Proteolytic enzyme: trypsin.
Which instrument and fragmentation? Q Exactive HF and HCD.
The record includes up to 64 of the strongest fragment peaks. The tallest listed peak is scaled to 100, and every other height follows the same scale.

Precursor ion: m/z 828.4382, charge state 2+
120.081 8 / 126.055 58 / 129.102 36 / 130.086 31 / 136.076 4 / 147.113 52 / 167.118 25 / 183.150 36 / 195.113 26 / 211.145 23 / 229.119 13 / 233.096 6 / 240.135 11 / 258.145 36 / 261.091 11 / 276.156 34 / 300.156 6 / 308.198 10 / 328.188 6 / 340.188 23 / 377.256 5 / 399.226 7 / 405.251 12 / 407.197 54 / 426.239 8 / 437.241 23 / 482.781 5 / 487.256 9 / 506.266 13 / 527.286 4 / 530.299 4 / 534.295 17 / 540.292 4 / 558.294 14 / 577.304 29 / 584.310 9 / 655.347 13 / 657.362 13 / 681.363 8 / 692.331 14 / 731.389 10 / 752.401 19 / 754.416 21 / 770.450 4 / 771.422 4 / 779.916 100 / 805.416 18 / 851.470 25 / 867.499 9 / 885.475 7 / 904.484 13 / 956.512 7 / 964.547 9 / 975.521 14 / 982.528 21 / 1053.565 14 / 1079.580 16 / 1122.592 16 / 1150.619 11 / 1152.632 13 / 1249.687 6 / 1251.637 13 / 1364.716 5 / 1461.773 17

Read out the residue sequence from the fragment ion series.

Neutral precursor mass: 1654.862 Da, from m/z 828.4382 at charge 2+.

Start at 19.018 (water plus a proton) and follow the y series from the C-terminus:
y1 147.113: +128.095 = K
y2 276.156: +129.043 = E
y3 407.197: +131.041 = M
y4 506.266: +99.069 = V
y5 577.304: +71.038 = A
y6 692.331: +115.027 = D
y7 805.416: +113.085 = L/I
y8 904.484: +99.068 = V
y9 975.521: +71.037 = A
y10 1122.592: +147.071 = F
y11 1251.637: +129.045 = E
y12 1364.716: +113.079 = L/I
y13 1461.773: +97.057 = P
From the last y ion up to MH+: 194.10 = a gap that could be G + H, or P + P

b series, read from the N-terminus, starting from a proton (1.007):
b2 195.113: +194.106 = maybe P + P
b4 405.251: +210.138 = a gap that could be L/I + P
b5 534.295: +129.044 = E
b6 681.363: +147.068 = F
b7 752.401: +71.038 = A
b8 851.470: +99.069 = V
b9 964.547: +113.077 = L/I
b10 1079.580: +115.033 = D
b11 1150.619: +71.039 = A
b12 1249.687: +99.068 = V
What remains between the final b ion and the whole peptide (MH+, less water)? 388.17 = an open gap

So far the sequence reads [gap 194.106]PLEFAVLDAVMEK, with masses in place of the unread parts. I and L are not distinguished.

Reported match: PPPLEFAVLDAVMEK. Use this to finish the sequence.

194.106: PP, 194.106 by calculation
Total: 1654.864 Da calculated, 1654.862 Da from the precursor.

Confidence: 99%
Labelled peaks: 120.081 = F immonium | 129.102 = y1-H2O | 130.086 = y1-NH3 | 147.113 = y1 | 167.118 = a2 | 183.150 = internal PL-CO | 195.113 = b2 | 211.145 = internal PL | 229.119 = internal LD | 233.096 = internal ME-CO | 258.145 = y2-H2O | 261.091 = internal ME | 276.156 = y2 | 300.156 = internal LDA | 308.198 = internal PPL | 328.188 = internal VLD | 340.188 = internal PLE | 377.256 = a4 | 399.226 = internal AVLD | 405.251 = b4 | 407.197 = y3 | 437.241 = internal PPLE | 487.256 = internal PLEF | 506.266 = y4 | 534.295 = b5 | 558.294 = internal PLEFA | 577.304 = y5 | 584.310 = internal PPLEF | 655.347 = internal PPLEFA | 657.362 = internal PLEFAV | 681.363 = b6 | 692.331 = y6 | 731.389 = y13 2+ | 752.401 = b7 | 779.916 = y14 2+ | 805.416 = y7 | 851.470 = b8 | 904.484 = y8 | 964.547 = b9 | 975.521 = y9 | 1079.580 = b10 | 1122.592 = y10 | 1150.619 = b11 | 1249.687 = b12 | 1251.637 = y11 | 1364.716 = y12 | 1461.773 = y13